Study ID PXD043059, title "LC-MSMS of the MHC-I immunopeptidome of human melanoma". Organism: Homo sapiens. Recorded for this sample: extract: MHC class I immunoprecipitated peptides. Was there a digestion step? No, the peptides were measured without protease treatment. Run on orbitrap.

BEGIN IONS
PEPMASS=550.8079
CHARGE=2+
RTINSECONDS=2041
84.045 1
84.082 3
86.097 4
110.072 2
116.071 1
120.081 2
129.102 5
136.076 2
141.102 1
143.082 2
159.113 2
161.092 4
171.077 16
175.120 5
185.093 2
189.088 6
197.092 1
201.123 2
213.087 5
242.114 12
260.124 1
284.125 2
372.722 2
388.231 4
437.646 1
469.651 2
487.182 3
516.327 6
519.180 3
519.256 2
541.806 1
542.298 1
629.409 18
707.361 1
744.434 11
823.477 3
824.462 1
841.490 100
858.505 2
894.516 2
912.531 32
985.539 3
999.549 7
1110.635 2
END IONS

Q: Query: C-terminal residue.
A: The residue is arginine (R).

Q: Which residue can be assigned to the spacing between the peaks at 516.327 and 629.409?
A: It works out to 113.082, which fits leucine or isoleucine (L/I) (residue mass 113.084).

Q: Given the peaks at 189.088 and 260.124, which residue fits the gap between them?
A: Subtraction gives 71.036, which matches the residue mass of alanine (A) (71.037).

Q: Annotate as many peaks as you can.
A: {"y1": 175.12, "y3": 388.23, "y4": 516.33, "y5": 629.41, "y6": 744.43, "y6 2+": 372.72, "y7": 841.49, "y8": 912.53, "y9": 999.55, "b2": 189.09, "b3": 260.12, "y7-H2O": 823.48, "y7-NH3": 824.46, "y8-H2O": 894.52, "b2-H2O": 171.08, "b3-H2O": 242.11, "a2": 161.09, "prec-H2O 2+": 541.81, "prec-NH3 2+": 542.30, "PD-CO internal": 185.09, "PD internal": 213.09, "APD internal": 284.13, "imm. K-NH3": 84.08, "imm. L/I": 86.10}

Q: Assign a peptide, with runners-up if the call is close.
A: TSAPDLKNVR - firm